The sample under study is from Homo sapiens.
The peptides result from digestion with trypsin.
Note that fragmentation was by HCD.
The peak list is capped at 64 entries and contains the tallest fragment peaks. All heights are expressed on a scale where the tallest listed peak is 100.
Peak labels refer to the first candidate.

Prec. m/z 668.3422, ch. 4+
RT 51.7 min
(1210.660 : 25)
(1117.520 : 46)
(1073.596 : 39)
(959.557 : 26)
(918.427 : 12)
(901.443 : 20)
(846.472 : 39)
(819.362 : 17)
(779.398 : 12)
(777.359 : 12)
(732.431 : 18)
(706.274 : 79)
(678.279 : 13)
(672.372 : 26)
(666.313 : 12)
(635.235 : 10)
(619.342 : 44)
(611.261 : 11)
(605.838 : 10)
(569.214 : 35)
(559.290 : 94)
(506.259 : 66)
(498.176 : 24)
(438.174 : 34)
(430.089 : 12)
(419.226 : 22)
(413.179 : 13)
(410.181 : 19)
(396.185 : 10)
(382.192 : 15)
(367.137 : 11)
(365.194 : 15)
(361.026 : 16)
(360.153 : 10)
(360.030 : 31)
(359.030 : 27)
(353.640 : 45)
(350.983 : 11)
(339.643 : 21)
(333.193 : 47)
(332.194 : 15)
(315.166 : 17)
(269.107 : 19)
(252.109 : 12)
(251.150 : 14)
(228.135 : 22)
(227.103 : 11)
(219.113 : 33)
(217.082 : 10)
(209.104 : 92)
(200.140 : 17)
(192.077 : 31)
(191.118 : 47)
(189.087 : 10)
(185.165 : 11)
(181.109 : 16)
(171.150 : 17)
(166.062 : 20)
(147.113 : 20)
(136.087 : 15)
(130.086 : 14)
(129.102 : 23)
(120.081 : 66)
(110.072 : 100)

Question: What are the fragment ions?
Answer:
m/z 147.11: y1
m/z 332.19: y3
m/z 419.23: y4
m/z 506.26: y5
m/z 619.34: y6
m/z 732.43: y7
m/z 846.47: y8
m/z 959.56: y9
m/z 1073.60: y10
m/z 1210.66: y11
m/z 605.84: y11(2+)
m/z 209.10: b2
m/z 438.17: b4
m/z 569.21: b5
m/z 706.27: b6
m/z 353.64: b6(2+)
m/z 819.36: b7
m/z 410.18: b7(2+)
m/z 918.43: b8
m/z 1117.52: b10
m/z 129.10: y1-H2O
m/z 130.09: y1-NH3
m/z 200.14: y2-H2O
m/z 315.17: y3-NH3
m/z 181.11: a2
m/z 678.28: a6
m/z 228.14: internal VQ
m/z 251.15: internal HI
m/z 252.11: internal HN
m/z 269.11: internal MH
m/z 360.15: internal SSNA
m/z 365.19: internal IHN
m/z 367.14: internal HND
m/z 382.19: internal MHI
m/z 498.18: internal HNDM
m/z 110.07: Imm-H

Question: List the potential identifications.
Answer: AHNDMHIVQATEIHNINIISSNAK
Probability: 0.99
Close rivals: none in contention

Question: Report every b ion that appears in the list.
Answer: b2, b4, b5, b6, b7, b8 and b10.

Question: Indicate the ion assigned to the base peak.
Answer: The ion Imm-H accounts for m/z 110.072: the immonium ion of histidine.

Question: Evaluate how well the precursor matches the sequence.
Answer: Computed m/z 668.3409, giving +2.0 ppm error.